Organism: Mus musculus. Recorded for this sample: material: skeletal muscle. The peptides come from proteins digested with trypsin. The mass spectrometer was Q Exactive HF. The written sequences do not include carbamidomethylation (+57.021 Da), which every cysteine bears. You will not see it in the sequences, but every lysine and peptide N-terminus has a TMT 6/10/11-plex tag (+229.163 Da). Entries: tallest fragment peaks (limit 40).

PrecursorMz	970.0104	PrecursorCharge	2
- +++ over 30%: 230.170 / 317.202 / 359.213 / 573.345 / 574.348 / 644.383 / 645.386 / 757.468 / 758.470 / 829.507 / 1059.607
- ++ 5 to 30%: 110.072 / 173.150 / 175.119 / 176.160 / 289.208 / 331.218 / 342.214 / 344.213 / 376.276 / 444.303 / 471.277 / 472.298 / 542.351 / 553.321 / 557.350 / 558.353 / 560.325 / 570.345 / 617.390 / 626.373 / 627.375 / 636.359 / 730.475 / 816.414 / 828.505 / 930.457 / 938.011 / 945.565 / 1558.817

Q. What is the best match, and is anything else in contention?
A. SPGVMDNPLVM(ox)HQLR (confidence 99%)

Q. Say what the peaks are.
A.
- 175.119: y1
- 553.321: y4
- 317.202: b1
- 471.277: b3
- 570.345: b4
- 816.414: b6
- 930.457: b7
- 636.359: y5-CH4SO
- 945.565: y8-CH4SO
- 1059.607: y9-CH4SO
- 1558.817: y14-CH4SO
- 289.208: a1
- 542.351: a4
- 938.011: parent-CH4SO(2+)
- 110.072: immonium H
- 230.170: whole tag